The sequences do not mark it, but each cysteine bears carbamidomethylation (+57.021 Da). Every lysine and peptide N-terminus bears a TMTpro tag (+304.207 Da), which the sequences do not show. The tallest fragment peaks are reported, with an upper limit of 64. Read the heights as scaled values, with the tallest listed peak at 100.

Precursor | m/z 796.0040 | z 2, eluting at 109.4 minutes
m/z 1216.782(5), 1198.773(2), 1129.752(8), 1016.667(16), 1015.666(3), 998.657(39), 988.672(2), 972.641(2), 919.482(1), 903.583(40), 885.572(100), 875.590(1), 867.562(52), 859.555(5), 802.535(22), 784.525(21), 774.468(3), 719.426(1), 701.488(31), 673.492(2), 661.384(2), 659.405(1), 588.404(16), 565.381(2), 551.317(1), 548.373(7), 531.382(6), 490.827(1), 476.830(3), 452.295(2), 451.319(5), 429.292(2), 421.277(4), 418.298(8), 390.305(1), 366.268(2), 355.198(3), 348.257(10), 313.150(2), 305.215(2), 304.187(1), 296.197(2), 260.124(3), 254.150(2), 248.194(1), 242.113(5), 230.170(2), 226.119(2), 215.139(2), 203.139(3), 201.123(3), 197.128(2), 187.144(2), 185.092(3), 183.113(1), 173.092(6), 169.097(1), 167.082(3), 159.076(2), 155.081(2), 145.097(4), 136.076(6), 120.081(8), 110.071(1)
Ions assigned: 203.139 -> y2, 304.187 -> y3, 418.298 -> b1, 531.382 -> b2, 588.404 -> b3, 701.488 -> b4, 802.535 -> b5, 903.583 -> b6, 1016.667 -> b7, 1129.752 -> b8, 1216.782 -> b9, 784.525 -> b5-H2O, 885.572 -> b6-H2O, 998.657 -> b7-H2O, 1198.773 -> b9-H2O, 390.305 -> a1, 673.492 -> a4, 875.590 -> a6, 988.672 -> a7, 145.097 -> internal AT-CO, 155.081 -> internal AT-H2O, 159.076 -> internal SA, 173.092 -> internal AT, 183.113 -> internal LS-H2O, 187.144 -> internal LT-CO, 197.128 -> internal LT-H2O, 201.123 -> internal LS, 215.139 -> internal LT, 242.113 -> internal SAT-H2O, 260.124 -> internal SAT, 305.215 -> tag ion
ID: LLGLTTILSATAL
Reliability: 0.99
Next best: none close
Modified residues: only the fixed ones; Theoretical neutral mass: 1589.9928 Da; Cleavages seen: 11 of 12; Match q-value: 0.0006; Protein's organism: Rattus norvegicus; Neutral mass: 1589.993 Da; Order not shown by the fragments: A12-L13

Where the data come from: The sample comes from Rattus norvegicus. Experimental condition: material: hippocampus; time: young adult (8 weeks old at start); tmt mix: ethanol gavage and water gavage rats; fraction: 8. The enzyme used for digestion was trypsin. The mass spectrometer was Q Exactive HF.